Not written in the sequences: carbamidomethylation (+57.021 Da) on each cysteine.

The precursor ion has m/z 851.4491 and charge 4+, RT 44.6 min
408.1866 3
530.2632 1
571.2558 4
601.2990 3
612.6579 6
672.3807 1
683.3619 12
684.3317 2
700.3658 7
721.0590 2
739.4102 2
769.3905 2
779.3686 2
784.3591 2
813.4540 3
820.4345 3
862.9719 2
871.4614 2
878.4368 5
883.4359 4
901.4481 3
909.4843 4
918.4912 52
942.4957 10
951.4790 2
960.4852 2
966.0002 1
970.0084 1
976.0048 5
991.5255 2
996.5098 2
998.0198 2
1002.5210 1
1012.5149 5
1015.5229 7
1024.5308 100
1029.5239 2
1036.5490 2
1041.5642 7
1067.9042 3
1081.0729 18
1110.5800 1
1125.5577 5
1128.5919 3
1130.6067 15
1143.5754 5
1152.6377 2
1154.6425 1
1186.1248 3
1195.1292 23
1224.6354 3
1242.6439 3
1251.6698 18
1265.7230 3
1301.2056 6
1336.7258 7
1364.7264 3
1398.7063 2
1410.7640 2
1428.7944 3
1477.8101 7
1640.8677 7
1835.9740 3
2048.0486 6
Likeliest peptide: GGSPGDLFAVIEVIPDPVLKRDDTNILYTCK - secure, 99%
Elemental formula: C152H244N38O48S | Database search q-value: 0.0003 | Precursor neutral mass: 3401.767 Da
Annotated peaks: [(530.2632, "internal PGDLF"), (571.2558, "y4"), (601.2990, "internal PGDLFA"), (612.6579, "y15+++"), (683.3619, "y17+++"), (784.3591, "b9-H2O"), (820.4345, "y13++"), (883.4359, "b10-H2O"), (901.4481, "b10"), (909.4843, "y15-H2O++"), (918.4912, "y15++"), (976.0048, "y16++"), (996.5098, "b11-H2O"), (1012.5149, "y8"), (1015.5229, "y17-H2O++"), (1024.5308, "y17++"), (1067.9042, "y28+++"), (1081.0729, "y18++"), (1125.5577, "b12-H2O"), (1130.6067, "y19++"), (1143.5754, "b12"), (1186.1248, "y20-H2O++"), (1195.1292, "y20++"), (1224.6354, "b13-H2O"), (1242.6439, "b13"), (1251.6698, "y21++"), (1301.2056, "y22++"), (1336.7258, "y23++"), (1835.9740, "y15"), (2048.0486, "y17")]

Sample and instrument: The origin of the sample is Arabidopsis thaliana. Conditions of this sample: material: rosette leaf, StrepTactin affinity eluate. Digestion: trypsin. The mass spectrometer used for acquisition was Q Exactive.